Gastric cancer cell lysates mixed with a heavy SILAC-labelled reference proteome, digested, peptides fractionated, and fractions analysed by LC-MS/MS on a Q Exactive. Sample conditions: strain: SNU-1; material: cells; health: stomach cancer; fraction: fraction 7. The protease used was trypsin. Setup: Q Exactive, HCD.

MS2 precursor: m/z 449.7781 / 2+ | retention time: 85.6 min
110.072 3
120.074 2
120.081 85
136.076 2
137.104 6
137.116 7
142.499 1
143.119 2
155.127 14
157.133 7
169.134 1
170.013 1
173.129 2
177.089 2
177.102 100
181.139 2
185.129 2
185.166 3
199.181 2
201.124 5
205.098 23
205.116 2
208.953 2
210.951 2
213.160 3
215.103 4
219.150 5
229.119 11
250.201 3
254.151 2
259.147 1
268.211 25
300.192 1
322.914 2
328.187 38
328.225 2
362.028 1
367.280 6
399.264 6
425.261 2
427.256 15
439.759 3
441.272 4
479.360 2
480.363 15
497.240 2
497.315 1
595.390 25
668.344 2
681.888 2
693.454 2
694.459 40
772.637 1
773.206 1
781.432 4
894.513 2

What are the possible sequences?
{"GFVDLVIK(+8)": "firm, 99%"}

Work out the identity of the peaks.
a2 177.102
immonium F 120.081
y6 694.459
internal-VDL 328.187
y5 595.390
y2 268.211
b2 205.098
y4 480.363
internal-VDLV 427.256
y1 155.127
internal-DL 229.119
y1-18 137.116
y3 367.280
internal-DL-28 201.124
internal-DLVI 441.272
internal-VD 215.103
internal-LV-28 185.166
internal-LV 213.160
y2-18 250.201

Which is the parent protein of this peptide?
NADH-cytochrome b5 reductase 3 (CYB5R3, P00387), residues 104 to 111.

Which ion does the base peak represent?
m/z 177.102 is identified as a2, representing the first 2 residues (GF), charge 1+, minus CO.

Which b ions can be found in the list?
b2.

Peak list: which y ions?
y1, y2, y3, y4, y5 and y6.